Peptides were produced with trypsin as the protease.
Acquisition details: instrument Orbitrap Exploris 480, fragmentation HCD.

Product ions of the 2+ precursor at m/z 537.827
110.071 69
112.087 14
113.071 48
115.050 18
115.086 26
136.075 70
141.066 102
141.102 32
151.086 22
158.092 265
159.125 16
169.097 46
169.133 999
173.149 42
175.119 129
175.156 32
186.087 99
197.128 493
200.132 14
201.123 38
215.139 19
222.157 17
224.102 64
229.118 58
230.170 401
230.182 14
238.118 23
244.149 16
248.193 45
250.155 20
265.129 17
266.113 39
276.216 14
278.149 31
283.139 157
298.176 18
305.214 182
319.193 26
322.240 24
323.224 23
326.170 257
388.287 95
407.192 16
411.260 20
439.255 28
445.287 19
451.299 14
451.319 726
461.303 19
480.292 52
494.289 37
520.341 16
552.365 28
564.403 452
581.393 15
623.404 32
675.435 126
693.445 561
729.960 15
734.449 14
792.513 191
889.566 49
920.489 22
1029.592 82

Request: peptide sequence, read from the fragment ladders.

The uncharged mass of the precursor at m/z 537.827 (2+) is 1073.639 Da.

y series, reading in from the C-terminus, initial value water plus a proton (19.018):
y1 451.319: +432.301 = K(+304.21)
y2 564.403: +113.084 = L/I
y3 693.445: +129.042 = E
y4 792.513: +99.068 = V
y5 889.566: +97.053 = P
MH+ minus the last y ion: 185.08 = maybe A + N, or G + Q; order not shown

In the b series, reading runs from the N-terminus and begins at a proton (1.007):
b2 186.087: +185.080 = maybe A + N, or G + Q; order not shown
b3 283.139: +97.052 = P

Partial sequence: <gap 185.080>PVELK[TMTpro]. L stands for leucine or isoleucine, which have the same mass.

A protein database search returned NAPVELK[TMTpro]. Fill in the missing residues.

NA accounts for the 185.080 gap (calc. 185.080).
Its calculated mass is 1073.641 Da, and the precursor gives 1073.639.

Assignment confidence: 98%
Peak labels:
mz,ion
451.319,y1
564.403,y2
693.445,y3
792.513,y4
889.566,y5
445.287,y5²⁺
186.087,b2
283.139,b3
675.435,y3-H2O
265.129,b3-H2O
266.113,b3-NH3
158.092,a2
141.102,AP-CO internal
169.097,AP internal
169.133,PV-CO internal
197.128,PV internal
201.123,VE-CO internal
229.118,VE internal
326.170,PVE internal
439.255,PVEL internal
305.214,whole tag